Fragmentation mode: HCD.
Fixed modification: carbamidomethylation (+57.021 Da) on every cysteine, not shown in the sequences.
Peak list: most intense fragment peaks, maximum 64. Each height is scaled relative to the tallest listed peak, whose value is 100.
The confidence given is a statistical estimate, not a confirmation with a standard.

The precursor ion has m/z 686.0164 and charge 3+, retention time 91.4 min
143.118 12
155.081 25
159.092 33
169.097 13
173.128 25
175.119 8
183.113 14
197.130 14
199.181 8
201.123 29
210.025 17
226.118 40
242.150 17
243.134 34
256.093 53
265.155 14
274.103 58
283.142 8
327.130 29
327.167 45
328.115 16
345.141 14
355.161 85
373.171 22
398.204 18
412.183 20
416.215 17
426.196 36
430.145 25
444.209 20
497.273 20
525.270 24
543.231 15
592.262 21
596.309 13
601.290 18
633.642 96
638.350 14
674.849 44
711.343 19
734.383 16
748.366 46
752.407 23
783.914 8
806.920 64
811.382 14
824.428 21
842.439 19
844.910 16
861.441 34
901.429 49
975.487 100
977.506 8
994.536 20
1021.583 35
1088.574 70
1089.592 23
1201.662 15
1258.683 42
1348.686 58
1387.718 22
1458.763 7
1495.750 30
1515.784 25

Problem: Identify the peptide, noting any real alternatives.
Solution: GDTVAPGAEGLLNLRPDDFV [99%]

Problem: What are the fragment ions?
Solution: {"int(PG)": 155.08, "int(AP)": 169.10, "int(TV-CO)": 173.13, "int(TV-H2O)": 183.11, "int(TV)": 201.12, "int(APG)": 226.12, "b3-H2O": 256.09, "y2": 265.16, "b3": 274.10, "int(PDD)": 328.12, "b4-H2O": 355.16, "b4": 373.17, "int(PGAEG)": 412.18, "a5": 416.22, "b5-H2O": 426.20, "b5": 444.21, "int(PGAEGL)": 525.27, "y5": 592.26, "y6": 748.37, "y15 2+": 806.92, "y16 2+": 842.44, "y7": 861.44, "y8": 975.49, "y9": 1088.57, "y10": 1201.66, "y11": 1258.68, "y12": 1387.72, "y13": 1458.76, "y14": 1515.78}

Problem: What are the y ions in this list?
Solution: y2, y5, y6, y7, y8, y9, y10, y11, y12, y13, y14, y15 and y16.

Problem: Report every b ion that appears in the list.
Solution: b3, b4 and b5.